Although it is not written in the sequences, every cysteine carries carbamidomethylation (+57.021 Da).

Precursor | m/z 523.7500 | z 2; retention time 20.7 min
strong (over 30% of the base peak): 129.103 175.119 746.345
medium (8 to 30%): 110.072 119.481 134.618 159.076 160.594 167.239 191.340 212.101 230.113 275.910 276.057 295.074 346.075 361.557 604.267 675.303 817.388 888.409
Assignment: SAAAAAADNER 0.90
Mods: none
Formula: C40H67N15O18
Matched intensity: 50%
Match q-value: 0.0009
Protein: Disabled homolog 2-interacting protein (DAB2IP, Q5VWQ8)
Protein's organism: Homo sapiens
Stretches of unproven order: S1-A2, A7-E10
Annotated peaks: 175.119 (y1), 604.267 (y5), 675.303 (y6), 746.345 (y7), 817.388 (y8), 888.409 (y9), 159.076 (b2), 230.113 (b3), 212.101 (b3-H2O)

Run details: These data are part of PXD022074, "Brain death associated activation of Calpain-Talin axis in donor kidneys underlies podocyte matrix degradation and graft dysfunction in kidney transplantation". The sample was sourced from Homo sapiens. The sample: run type: fraction series; material: kidney cortex biopsy, pooled; fraction: gel slice 06. Protease for the digest: trypsin. Which instrument? Q Exactive HF.